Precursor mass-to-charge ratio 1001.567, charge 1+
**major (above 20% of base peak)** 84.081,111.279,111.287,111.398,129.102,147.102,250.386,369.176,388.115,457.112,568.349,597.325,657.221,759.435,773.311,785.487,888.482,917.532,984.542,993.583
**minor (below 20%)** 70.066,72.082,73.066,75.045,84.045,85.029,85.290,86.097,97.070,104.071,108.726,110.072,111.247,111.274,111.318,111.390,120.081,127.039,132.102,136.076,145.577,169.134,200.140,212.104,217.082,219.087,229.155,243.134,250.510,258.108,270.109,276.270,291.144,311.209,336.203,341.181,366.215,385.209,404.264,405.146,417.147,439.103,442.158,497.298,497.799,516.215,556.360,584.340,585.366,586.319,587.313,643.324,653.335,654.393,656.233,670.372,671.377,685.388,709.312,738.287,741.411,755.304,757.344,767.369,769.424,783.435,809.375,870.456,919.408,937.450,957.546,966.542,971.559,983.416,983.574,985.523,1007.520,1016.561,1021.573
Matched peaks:
132.102 y1
759.435 y7
888.482 y8
243.134 b2
385.209 b4
654.393 b6
783.435 b7
671.377 y6-NH3
984.542 parent-NH3
84.045 Imm-E-H2O
86.097 Imm-L/I
Assignment: IEAALRESL
Match probability: 0.98
Competing matches: none found
Chemical formula: C43H76N12O15
Monoisotopic mass: 1000.5553 Da
Cleavages seen: 6 of 8
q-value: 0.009
From protein: G1/S-specific cyclin-D3 (CCND3, P30281)
Residues: 247-255
Taxon: Homo sapiens
Measured neutral mass: 1000.560 Da

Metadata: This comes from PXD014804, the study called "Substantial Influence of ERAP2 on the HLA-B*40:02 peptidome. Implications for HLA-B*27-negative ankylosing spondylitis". The sample was prepared from Homo sapiens. Experimental condition: strain: HMy2.C1R transfected with HLA-B*40:02; material: B lymphoblastoid cells; extract: HLA class I-bound peptides (W6/32 immunoaffinity, acid elution). Note that the peptides were measured with no protease digestion. The mass spectrometer used was Q Exactive, with HCD as the fragmentation method.